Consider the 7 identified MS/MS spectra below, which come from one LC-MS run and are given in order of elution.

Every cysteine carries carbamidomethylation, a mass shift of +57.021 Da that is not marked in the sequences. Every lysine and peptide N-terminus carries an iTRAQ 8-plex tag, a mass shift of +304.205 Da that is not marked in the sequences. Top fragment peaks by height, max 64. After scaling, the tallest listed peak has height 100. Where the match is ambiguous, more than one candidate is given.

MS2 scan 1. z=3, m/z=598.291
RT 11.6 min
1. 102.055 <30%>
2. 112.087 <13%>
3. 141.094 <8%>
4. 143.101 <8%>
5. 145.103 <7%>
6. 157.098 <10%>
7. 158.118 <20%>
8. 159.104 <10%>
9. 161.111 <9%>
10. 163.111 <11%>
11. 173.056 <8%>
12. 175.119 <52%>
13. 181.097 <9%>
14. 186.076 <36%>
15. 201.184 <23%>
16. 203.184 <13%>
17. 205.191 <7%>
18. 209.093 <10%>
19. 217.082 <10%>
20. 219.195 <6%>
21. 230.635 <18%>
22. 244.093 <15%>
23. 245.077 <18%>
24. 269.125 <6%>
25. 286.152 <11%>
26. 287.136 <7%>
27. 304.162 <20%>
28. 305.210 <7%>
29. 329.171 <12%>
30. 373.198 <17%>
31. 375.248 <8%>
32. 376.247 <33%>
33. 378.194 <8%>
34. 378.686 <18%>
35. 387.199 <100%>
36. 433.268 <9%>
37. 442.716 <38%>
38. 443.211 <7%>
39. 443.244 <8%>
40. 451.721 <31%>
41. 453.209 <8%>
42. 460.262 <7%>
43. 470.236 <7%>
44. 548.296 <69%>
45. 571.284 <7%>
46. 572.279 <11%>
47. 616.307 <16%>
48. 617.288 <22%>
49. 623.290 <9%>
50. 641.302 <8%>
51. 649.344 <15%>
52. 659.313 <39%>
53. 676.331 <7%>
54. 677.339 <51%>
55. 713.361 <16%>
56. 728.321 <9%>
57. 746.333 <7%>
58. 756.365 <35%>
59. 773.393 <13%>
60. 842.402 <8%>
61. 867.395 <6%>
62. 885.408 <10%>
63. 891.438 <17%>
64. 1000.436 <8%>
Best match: AGDEVDEPSERER
Confidence in the match: 0.99
Lower-ranked matches: -
Cleavages seen: 10 of 12
Order taken from the database: V5-D6, S9-E10
Peak assignments: {"102.055": "imm. E", "112.087": "imm. R-NH3", "173.056": "GD internal", "175.119": "y1", "217.082": "SE internal", "230.635": "y3^2", "245.077": "DE internal", "286.152": "y2-H2O", "287.136": "y2-NH3", "304.162": "y2", "305.210": "cleaved tag", "376.247": "b1", "378.194": "y6-H2O^2", "378.686": "y6-NH3^2", "387.199": "y6^2", "433.268": "b2", "442.716": "y7-H2O^2", "443.211": "y7-NH3^2", "451.721": "y7^2", "460.262": "y3", "470.236": "PSER internal", "548.296": "b3", "572.279": "y4-NH3", "623.290": "y10^2", "649.344": "a4", "676.331": "y5", "677.339": "b4", "756.365": "y6-NH3", "773.393": "y6", "885.408": "y7-NH3", "891.438": "b6", "1000.436": "y8-NH3"}

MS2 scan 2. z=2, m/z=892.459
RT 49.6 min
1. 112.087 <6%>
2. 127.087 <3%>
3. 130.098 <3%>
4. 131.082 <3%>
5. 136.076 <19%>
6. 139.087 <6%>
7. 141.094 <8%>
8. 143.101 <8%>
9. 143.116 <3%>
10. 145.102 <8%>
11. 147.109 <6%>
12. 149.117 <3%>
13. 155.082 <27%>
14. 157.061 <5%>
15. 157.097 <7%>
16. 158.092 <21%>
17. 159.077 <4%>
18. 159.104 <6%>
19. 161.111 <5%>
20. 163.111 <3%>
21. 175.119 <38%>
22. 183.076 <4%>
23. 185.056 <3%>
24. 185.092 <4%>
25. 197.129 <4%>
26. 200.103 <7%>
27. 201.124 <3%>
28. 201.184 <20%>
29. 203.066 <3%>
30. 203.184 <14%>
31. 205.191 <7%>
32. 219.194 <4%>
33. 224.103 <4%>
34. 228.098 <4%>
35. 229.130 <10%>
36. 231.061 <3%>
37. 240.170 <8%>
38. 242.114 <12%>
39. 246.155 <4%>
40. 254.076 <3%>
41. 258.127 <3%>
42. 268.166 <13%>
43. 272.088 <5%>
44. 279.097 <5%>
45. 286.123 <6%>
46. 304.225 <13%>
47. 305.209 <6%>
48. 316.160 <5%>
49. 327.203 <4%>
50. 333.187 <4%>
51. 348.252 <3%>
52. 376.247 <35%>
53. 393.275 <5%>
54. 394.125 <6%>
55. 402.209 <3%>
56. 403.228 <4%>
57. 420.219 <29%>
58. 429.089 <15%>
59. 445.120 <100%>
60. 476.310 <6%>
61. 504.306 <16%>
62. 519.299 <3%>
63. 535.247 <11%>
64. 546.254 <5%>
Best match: AQLSPGIYDDSSAR
Confidence in the match: 0.99
Lower-ranked matches: -
Cleavages seen: 7 of 13
Order taken from the database: L3-D9
Peak assignments: {"112.087": "imm. R-NH3", "136.076": "imm. Y", "158.092": "y1-NH3", "175.119": "y1", "224.103": "SPG-H2O internal", "229.130": "y2-NH3", "242.114": "SPG internal", "246.155": "y2", "268.166": "PGI internal", "305.209": "cleaved tag", "316.160": "y3-NH3", "333.187": "y3", "348.252": "a1", "376.247": "b1", "394.125": "YDD internal", "402.209": "y4-H2O", "420.219": "y4", "476.310": "a2", "504.306": "b2", "535.247": "y5", "546.254": "PGIYD internal"}

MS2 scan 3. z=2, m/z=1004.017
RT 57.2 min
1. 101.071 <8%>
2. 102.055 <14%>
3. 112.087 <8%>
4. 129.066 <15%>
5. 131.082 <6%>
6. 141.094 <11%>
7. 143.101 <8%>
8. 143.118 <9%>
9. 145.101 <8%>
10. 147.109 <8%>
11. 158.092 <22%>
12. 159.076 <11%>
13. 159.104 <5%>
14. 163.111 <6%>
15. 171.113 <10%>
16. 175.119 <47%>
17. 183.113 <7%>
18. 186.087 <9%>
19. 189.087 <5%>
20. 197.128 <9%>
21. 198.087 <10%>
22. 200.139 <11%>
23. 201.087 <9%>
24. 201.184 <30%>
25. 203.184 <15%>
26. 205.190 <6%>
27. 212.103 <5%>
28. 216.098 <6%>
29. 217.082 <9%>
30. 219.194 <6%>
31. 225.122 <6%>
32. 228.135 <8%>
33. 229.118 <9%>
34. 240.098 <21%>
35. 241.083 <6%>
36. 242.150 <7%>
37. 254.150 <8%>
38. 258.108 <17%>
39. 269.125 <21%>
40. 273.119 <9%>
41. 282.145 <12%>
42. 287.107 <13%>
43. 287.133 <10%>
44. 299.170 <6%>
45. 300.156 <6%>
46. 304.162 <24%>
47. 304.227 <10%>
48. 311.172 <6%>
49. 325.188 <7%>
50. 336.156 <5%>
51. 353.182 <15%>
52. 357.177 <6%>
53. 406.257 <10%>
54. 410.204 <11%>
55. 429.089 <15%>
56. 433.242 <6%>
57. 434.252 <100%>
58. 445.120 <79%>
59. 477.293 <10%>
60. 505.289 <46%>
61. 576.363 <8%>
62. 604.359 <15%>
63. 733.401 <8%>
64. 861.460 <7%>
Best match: EAVEQLGASANLSEER
Confidence in the match: 0.90
Lower-ranked matches: -
Cleavages seen: 7 of 15
Order taken from the database: L6-E14
Peak assignments: {"101.071": "imm. Q", "102.055": "imm. E", "112.087": "imm. R-NH3", "158.092": "y1-NH3", "175.119": "y1", "198.087": "GAS-H2O internal", "216.098": "GAS internal", "242.150": "LGA internal", "273.119": "SAN internal", "282.145": "AVE-H2O internal", "287.133": "y2-NH3", "299.170": "QLG internal", "300.156": "AVE internal", "304.162": "y2", "357.177": "VEQ internal", "406.257": "a1", "434.252": "b1", "477.293": "a2", "505.289": "b2", "576.363": "a3", "604.359": "b3", "733.401": "b4", "861.460": "b5"}

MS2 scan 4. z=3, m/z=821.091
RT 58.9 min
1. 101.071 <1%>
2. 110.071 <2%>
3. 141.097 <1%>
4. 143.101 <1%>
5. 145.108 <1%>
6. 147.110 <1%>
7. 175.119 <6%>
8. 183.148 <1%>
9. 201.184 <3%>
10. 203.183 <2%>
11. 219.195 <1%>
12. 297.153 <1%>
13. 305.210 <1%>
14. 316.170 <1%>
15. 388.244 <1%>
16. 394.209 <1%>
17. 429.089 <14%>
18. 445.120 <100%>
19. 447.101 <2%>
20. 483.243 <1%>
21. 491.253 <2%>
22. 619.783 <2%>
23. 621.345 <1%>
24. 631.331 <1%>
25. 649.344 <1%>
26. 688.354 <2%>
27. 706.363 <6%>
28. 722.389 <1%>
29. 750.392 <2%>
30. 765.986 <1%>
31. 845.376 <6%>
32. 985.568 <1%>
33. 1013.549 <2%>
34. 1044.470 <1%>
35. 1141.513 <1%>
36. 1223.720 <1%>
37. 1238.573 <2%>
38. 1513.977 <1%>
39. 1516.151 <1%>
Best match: GEGTGPPLPLPPAQPGAESGGDR
Confidence in the match: 0.90
Lower-ranked matches: -
Cleavages seen: 8 of 22
Order taken from the database: G1-T4, P6-L8, P9-L10, A13-Q14, P15-D22
Peak assignments: {"101.071": "imm. Q", "175.119": "y1", "305.210": "cleaved tag", "619.783": "y13^2", "621.345": "a4", "631.331": "b4-H2O", "649.344": "b4", "688.354": "b5-H2O", "706.363": "b5", "845.376": "y9", "985.568": "a8", "1013.549": "b8", "1044.470": "y11", "1141.513": "y12", "1238.573": "y13"}

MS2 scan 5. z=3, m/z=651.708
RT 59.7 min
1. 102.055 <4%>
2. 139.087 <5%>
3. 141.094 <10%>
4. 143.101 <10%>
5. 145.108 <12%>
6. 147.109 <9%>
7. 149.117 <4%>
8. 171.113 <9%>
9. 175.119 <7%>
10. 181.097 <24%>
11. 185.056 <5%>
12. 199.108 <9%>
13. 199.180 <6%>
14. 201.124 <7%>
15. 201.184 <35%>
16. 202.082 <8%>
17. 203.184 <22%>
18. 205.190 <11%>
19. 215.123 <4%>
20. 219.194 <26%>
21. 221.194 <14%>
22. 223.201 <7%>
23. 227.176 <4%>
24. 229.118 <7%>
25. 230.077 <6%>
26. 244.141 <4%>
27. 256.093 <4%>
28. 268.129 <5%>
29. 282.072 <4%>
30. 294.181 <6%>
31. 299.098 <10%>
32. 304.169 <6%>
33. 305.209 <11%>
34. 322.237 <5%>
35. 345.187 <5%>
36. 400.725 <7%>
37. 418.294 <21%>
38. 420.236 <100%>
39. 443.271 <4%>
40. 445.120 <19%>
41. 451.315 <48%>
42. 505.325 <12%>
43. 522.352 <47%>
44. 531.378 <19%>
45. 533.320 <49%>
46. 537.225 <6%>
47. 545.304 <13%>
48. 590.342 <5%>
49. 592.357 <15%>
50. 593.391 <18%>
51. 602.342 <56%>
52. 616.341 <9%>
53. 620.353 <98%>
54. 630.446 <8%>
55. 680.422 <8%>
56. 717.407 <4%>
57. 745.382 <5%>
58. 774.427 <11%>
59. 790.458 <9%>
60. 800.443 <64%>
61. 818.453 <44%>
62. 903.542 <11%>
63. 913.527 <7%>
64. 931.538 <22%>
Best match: DLSPTLLDNSAAK
Confidence in the match: 0.99
Lower-ranked matches: -
Cleavages seen: 10 of 12
Order taken from the database: L7-N9
Peak assignments: {"171.113": "PT-CO internal", "181.097": "PT-H2O internal", "199.108": "PT internal", "199.180": "LL-CO internal", "201.124": "LS internal", "202.082": "NS internal", "227.176": "LL internal", "229.118": "LD internal", "230.077": "DN internal", "305.209": "cleaved tag", "420.236": "b1", "451.315": "y1", "505.325": "a2", "522.352": "y2", "533.320": "b2", "592.357": "a3", "593.391": "y3", "602.342": "b3-H2O", "620.353": "b3", "680.422": "y4", "717.407": "b4", "790.458": "a5", "800.443": "b5-H2O", "818.453": "b5", "903.542": "a6", "913.527": "b6-H2O", "931.538": "b6"}

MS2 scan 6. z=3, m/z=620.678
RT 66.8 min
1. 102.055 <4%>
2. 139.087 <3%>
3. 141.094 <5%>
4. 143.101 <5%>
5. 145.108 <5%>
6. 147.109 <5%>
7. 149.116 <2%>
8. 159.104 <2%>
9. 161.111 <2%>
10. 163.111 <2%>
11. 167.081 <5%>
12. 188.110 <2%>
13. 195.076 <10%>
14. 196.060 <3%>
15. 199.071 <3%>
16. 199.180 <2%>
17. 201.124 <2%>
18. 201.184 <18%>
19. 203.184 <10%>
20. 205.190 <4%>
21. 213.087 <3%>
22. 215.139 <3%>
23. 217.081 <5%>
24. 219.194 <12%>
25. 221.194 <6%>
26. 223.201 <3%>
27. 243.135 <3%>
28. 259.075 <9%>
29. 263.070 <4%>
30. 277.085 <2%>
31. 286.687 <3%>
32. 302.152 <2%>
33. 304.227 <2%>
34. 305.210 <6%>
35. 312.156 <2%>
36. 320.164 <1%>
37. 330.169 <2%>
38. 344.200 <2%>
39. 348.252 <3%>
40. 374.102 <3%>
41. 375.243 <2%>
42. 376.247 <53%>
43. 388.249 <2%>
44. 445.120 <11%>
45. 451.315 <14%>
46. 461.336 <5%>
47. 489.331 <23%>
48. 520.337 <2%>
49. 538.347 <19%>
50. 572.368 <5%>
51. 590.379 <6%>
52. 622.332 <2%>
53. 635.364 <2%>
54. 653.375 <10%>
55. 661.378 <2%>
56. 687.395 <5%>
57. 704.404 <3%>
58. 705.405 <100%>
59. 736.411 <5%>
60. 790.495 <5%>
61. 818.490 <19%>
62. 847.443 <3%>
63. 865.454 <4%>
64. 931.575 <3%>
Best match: AITDIIEM(+15.99)DSK
Confidence in the match: 0.99
Lower-ranked matches: -
Cleavages seen: 9 of 10
Order taken from the database: E7-M8
Peak assignments: {"102.055": "imm. E", "199.071": "TD-H2O internal", "215.139": "IT internal", "217.081": "TD internal", "243.135": "IE internal", "259.075": "EM(+15.99)-H2O internal", "263.070": "M(+15.99)D internal", "277.085": "EM(+15.99) internal", "305.210": "cleaved tag", "312.156": "ITD-H2O internal", "330.169": "ITD internal", "348.252": "a1", "376.247": "b1", "451.315": "y1", "461.336": "a2", "489.331": "b2", "520.337": "y2-H2O", "538.347": "y2", "572.368": "b3-H2O", "590.379": "b3", "635.364": "y3-H2O", "653.375": "y3", "687.395": "b4-H2O", "705.405": "b4", "736.411": "y4-CH4SO", "790.495": "a5", "818.490": "b5", "865.454": "y5-CH4SO", "931.575": "b6"}

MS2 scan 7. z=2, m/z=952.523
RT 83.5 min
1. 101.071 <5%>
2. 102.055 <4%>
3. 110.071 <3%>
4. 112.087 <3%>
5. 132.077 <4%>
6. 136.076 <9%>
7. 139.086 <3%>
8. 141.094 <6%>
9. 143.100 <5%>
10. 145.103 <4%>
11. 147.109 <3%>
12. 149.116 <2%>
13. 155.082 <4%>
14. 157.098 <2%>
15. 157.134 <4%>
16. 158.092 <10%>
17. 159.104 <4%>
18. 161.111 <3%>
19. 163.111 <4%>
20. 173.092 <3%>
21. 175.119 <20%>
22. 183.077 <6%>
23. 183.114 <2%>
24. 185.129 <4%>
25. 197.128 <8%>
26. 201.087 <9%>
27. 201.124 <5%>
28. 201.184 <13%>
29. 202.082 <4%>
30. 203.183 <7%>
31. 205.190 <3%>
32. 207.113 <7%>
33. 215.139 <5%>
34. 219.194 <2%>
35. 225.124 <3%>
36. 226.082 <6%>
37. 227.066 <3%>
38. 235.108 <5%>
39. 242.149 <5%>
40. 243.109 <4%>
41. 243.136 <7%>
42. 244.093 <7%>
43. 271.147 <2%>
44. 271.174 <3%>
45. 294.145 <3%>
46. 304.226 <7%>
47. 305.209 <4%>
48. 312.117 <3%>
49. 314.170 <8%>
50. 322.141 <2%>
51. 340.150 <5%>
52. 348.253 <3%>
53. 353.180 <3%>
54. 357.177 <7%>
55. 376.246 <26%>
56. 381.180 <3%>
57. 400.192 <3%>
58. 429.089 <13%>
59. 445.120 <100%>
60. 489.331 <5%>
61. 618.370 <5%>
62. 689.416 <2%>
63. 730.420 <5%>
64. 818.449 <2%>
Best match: ALEAELQDLSNQLR
Confidence in the match: 0.99
Lower-ranked matches: -
Cleavages seen: 7 of 13
Order taken from the database: L6-D8, L9-L13
Peak assignments: {"101.071": "imm. Q", "102.055": "imm. E", "112.087": "imm. R-NH3", "158.092": "y1-NH3", "175.119": "y1", "271.174": "y2-NH3", "305.209": "cleaved tag", "348.253": "a1", "376.246": "b1", "489.331": "b2", "618.370": "b3", "689.416": "b4", "730.420": "y6", "818.449": "b5"}

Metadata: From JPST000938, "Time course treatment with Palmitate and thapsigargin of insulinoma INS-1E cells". Source organism: Rattus rattus. Sample conditions: material: INS-1E insulinoma cells; strain: INS-1E. The enzyme used for digestion was trypsin. Acquisition details: instrument LTQ Orbitrap Velos, fragmentation HCD.